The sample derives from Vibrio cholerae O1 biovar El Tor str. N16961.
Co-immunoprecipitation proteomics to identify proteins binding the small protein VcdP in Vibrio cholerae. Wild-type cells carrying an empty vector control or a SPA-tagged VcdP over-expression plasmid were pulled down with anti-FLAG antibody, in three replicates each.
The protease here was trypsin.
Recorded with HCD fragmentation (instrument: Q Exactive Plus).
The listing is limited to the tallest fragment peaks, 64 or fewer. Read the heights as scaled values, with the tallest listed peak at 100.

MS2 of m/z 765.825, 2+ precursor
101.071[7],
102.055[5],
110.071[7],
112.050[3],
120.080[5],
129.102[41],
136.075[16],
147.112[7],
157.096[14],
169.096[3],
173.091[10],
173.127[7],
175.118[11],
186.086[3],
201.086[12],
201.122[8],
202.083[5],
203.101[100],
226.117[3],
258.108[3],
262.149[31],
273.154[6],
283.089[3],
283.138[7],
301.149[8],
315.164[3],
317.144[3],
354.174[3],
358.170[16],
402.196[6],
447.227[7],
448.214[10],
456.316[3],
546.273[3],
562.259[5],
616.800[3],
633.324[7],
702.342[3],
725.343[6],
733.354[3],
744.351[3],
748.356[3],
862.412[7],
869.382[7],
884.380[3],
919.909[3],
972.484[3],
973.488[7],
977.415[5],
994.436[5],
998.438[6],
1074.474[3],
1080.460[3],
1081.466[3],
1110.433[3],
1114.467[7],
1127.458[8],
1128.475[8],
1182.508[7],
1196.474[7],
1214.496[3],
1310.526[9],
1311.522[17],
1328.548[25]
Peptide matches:
1. AEMTLSHNNESNPS: 90%
Modified residues: none; Chemical formula: C60H95N19O26S; Theoretical neutral mass: 1529.6416 Da; Share of listed intensity explained: 41%; Cleavages seen: 6 of 13; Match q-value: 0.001; Order not shown by the fragments: A1-E2, M3-N8, P13-S14
Labelled peaks: 203.101 -> y2; 317.144 -> y3; 201.086 -> b2; 884.380 -> b8; 998.438 -> b9; 1127.458 -> b10; 1214.496 -> b11; 1328.548 -> b12; 1080.460 -> y10-H2O; 1081.466 -> y10-NH3; 1182.508 -> y11-NH3; 1110.433 -> b10-NH3; 1196.474 -> b11-H2O; 1310.526 -> b12-H2O; 1311.522 -> b12-NH3; 173.091 -> a2; 102.055 -> Imm-E; 110.071 -> Imm-H